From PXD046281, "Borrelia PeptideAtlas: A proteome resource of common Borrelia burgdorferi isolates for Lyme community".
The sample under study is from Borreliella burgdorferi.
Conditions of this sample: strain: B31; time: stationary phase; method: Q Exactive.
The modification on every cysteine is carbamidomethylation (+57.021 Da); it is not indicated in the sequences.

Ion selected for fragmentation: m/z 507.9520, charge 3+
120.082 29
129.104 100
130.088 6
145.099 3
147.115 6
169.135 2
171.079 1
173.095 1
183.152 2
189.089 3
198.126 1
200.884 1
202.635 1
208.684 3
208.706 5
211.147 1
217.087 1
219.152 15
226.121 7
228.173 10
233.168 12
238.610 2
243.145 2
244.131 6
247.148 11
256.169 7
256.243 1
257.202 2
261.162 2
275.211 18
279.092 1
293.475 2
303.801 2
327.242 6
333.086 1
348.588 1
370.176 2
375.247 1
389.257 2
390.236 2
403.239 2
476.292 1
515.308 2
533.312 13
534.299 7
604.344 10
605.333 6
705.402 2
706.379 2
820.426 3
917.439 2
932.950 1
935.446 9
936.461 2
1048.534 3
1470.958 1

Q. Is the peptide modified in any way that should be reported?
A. Yes, this peptide has deamidation on N6.

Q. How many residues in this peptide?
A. It has 14 residues.

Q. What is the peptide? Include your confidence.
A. VKVFLN(deam)DTAGSNKK
Confidence: 95%
Could also be: -

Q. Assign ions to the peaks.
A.
ion	m/z
y1-18	129.104
immonium F	120.082
y2	275.211
y5	533.312
y6	604.344
b2	228.173
y9	935.446
y1	147.115
y1-17	130.088
b3	327.242
y10	1048.534
y8	820.426
y7	705.402
y9 isotope	936.461
y2-18	257.202
y3	389.257
y9-18	917.439
y5-18	515.308
internal KVF	375.247
y4	476.292
b2-17	211.147

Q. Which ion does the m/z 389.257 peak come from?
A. At m/z 389.257 the ion is y3, which denotes the last 3 residues (NKK), charge 1+.

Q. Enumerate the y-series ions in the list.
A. y1, y2, y3, y4, y5, y6, y7, y8, y9 and y10.

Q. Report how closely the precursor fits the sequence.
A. Since the calculated m/z is 507.9472, the error works out to +9.4 ppm.